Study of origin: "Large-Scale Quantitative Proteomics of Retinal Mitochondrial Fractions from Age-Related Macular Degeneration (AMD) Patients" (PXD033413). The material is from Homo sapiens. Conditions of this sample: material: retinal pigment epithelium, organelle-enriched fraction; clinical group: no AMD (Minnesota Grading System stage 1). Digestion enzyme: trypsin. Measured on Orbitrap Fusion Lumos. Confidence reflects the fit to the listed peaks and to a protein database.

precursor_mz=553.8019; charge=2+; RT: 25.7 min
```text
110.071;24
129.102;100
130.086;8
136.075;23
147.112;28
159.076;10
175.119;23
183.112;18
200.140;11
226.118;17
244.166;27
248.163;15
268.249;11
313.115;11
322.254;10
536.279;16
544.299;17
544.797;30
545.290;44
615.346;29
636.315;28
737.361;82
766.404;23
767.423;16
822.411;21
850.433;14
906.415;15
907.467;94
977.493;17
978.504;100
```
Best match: KAGITSAMATR
How sure: 0.99
Mods: none
Chemical formula: C45H83N15O15S
Precursor mass error: -1.9 ppm
Explained intensity: 50%
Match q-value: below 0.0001
Protein: Protein unc-13 homolog B (UNC13B, O14795)
Protein positions: 438-448
Organism: Homo sapiens
Precursor neutral mass: 1105.589 Da
Order not fixed by the main ion series: G3-I4, S6-T10
Explained peaks:
internal SA: 159.076
y(1): 175.119
b(2)-NH3: 183.112
b(2): 200.140
parent-H2O^2: 544.797
parent-NH3^2: 545.290
y(6): 636.315
y(7): 737.361
y(9): 907.467
y(10): 978.504